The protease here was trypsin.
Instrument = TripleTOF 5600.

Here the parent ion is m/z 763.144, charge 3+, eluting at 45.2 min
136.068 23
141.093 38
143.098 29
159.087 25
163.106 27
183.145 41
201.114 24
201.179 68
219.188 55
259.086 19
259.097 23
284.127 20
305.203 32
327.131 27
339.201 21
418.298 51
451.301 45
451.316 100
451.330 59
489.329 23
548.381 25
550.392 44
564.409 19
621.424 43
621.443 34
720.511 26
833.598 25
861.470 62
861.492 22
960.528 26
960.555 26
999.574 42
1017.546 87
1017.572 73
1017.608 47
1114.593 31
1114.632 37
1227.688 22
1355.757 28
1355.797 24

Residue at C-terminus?
Lysine, symbol K.

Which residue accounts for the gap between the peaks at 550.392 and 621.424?
The distance between the peaks is 71.032, which fits the residue mass of alanine (A), 71.037.

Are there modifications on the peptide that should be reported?
Yes: an iTRAQ 8-plex tag on the N-terminus and an iTRAQ 8-plex tag on K18.

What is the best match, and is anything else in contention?
#1 (itraq8)-IAAGEDVGPLAGVLVAVK(itraq8) [0.99]

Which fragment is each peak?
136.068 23 ?
141.093 38 ?
143.098 29 ?
159.087 25 ?
163.106 27 ?
183.145 41 ?
201.114 24 ?
201.179 68 ?
219.188 55 ?
259.086 19 ?
259.097 23 ?
284.127 20 ?
305.203 32 ?
327.131 27 ?
339.201 21 internal GPLA
418.298 51 b1
451.301 45 ?
451.316 100 y1
451.330 59 ?
489.329 23 b2
548.381 25 ?
550.392 44 y2
564.409 19 ?
621.424 43 y3
621.443 34 ?
720.511 26 ?
833.598 25 ?
861.470 62 b6
861.492 22 ?
960.528 26 b7
960.555 26 ?
999.574 42 ?
1017.546 87 b8
1017.572 73 ?
1017.608 47 ?
1114.593 31 b9
1114.632 37 ?
1227.688 22 b10
1355.757 28 b12
1355.797 24 ?

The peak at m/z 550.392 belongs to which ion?
m/z 550.392 represents y2, namely the last 2 residues (VK), charge 1+.

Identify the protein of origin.
Glutamyl-tRNA(Gln) amidotransferase subunit A, chloroplastic/mitochondrial (GATA, A0A445EUX0), residues 101 to 118.

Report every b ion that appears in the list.
b1, b2, b6, b7, b8, b9, b10 and b12.

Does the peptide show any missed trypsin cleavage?
Missed sites: 0.